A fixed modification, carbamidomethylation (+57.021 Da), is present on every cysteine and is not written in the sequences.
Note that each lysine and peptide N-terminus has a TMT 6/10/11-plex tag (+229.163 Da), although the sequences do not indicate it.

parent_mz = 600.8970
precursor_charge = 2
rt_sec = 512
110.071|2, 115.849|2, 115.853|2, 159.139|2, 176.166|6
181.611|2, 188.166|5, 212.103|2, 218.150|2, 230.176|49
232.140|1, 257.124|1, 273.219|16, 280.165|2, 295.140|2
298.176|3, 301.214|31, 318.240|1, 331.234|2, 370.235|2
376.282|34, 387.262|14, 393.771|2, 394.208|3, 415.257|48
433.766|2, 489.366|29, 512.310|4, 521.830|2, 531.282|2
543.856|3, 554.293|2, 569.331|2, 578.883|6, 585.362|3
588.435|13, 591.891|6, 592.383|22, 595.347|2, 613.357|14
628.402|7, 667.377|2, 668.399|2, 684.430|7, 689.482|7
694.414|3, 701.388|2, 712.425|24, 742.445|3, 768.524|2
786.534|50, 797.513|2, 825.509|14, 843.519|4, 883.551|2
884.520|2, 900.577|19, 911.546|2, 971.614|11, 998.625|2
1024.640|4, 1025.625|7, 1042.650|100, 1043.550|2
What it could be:
1. ANPTVIK [high]
Modifications: only the fixed ones
Theoretical neutral mass: 1199.7644 Da
Error: +12.6 ppm
Share of listed intensity explained: 59%
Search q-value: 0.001
Source protein: Methylglyoxal reductase DkgA (dkgA, Q8XBT6)
Protein positions: 2-8
Observed mass: 1199.779 Da
Order taken from the database: none
Assigned peaks:
* 212.103 = int NP
* 273.219 = a1
* 298.176 = int PTV
* 301.214 = b1
* 376.282 = y1
* 387.262 = a2
* 393.771 = y5²⁺
* 415.257 = b2
* 489.366 = y2
* 512.310 = b3
* 585.362 = a4
* 588.435 = y3
* 591.891 = precursor-H2O²⁺
* 592.383 = precursor-NH3²⁺
* 595.347 = b4-H2O
* 613.357 = b4
* 684.430 = a5
* 689.482 = y4
* 694.414 = b5-H2O
* 712.425 = b5
* 768.524 = y5-H2O
* 786.534 = y5
* 797.513 = a6
* 825.509 = b6
* 883.551 = y6-NH3
* 900.577 = y6

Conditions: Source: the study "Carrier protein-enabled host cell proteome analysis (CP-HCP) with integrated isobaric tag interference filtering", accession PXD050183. The sample material stems from Escherichia coli. Experimental condition: strain: DH5-alpha; material: cell lysate digest; medium: LB broth. Proteins were digested with trypsin. Acquisition: HCD on Orbitrap Fusion.